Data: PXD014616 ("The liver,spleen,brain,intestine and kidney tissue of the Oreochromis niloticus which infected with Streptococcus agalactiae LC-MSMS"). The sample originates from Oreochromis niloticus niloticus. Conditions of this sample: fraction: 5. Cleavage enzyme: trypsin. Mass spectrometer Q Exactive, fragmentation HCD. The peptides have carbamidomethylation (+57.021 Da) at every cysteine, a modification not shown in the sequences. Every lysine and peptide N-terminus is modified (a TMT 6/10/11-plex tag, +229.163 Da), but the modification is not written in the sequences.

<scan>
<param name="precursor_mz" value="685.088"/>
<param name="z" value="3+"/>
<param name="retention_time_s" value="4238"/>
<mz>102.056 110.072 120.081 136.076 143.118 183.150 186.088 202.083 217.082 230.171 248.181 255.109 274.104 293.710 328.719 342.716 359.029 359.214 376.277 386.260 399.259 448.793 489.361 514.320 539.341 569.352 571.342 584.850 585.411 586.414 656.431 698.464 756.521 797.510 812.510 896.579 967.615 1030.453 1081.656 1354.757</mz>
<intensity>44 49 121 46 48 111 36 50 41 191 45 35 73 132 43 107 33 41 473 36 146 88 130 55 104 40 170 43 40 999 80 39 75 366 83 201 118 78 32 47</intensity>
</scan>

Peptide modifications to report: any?
No, none to report.

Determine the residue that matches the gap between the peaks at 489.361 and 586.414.
Gap 97.053: proline (P), residue mass 97.053.

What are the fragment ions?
{"102.06": "E immonium", "186.09": "int(QG)", "202.08": "int(NS)", "217.08": "int(SE)", "230.17": "tag ion", "274.10": "int(SEG)", "293.71": "y3++", "376.28": "y1", "386.26": "b2", "489.36": "y2", "514.32": "b3", "571.34": "b4", "586.41": "y3", "756.52": "y5", "797.51": "b6", "896.58": "b7", "967.62": "b8", "1081.66": "b9", "1354.76": "b12"}

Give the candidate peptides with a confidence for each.
GVQGIIVANSEGIPIK
Confidence: 0.99

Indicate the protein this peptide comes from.
Dynein light chain roadblock (DYNLRB1, A0A669DWM8), residues 15 to 30.